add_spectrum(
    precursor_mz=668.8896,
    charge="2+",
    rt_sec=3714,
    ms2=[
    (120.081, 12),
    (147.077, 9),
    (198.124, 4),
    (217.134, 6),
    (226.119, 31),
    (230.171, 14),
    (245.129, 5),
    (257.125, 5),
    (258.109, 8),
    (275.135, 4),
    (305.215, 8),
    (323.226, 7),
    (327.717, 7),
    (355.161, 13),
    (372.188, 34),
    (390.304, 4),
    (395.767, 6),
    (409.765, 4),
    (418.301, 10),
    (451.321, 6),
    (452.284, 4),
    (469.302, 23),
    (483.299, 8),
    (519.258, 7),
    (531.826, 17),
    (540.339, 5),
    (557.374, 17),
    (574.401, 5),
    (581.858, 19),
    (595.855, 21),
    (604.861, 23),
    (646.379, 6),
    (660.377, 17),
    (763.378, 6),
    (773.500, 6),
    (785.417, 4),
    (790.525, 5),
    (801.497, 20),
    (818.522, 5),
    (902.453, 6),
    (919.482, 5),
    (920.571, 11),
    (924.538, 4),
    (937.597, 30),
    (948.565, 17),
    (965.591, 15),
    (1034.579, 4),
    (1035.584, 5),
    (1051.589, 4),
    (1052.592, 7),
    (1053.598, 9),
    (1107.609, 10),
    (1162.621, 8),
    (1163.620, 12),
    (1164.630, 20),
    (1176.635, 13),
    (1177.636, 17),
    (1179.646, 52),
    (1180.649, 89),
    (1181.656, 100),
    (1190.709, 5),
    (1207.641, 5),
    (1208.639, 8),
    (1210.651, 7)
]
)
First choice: (tmtpro)-IRPFFPQQ
Match probability: 0.99
Other contenders: none
PTMs: a TMTpro tag on the N-terminus | Calculated monoisotopic mass: 1335.7624 Da | Precursor mass error: +1.7 ppm | Intensity explained: 36% | Backbone bonds with an ion: 6 of 7 | Species: Mus musculus | Measured neutral mass: 1335.765 Da
Marked peaks:
120.081	imm F
147.077	y1+
257.125	y2-H2O+
258.109	y2-NH3+
275.135	y2+
305.215	tag ion
355.161	y3-NH3+
372.188	y3+
390.304	a1+
409.765	b4++
418.301	b1+
483.299	b5++
519.258	y4+
531.826	b6++
557.374	b2-NH3+
574.401	b2+
595.855	b7++
660.377	precursor-NH3++
763.378	y6+
790.525	a4+
801.497	b4-NH3+
818.522	b4+
902.453	y7-NH3+
919.482	y7+
937.597	a5+
948.565	b5-NH3+
965.591	b5+
1190.709	b7+

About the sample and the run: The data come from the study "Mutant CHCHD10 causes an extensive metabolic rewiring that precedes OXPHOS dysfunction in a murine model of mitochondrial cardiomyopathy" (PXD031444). Sample origin: Mus musculus. Recorded for this sample: material: heart. Proteins were subjected to digestion with trypsin. Setup: Orbitrap Fusion Lumos, HCD.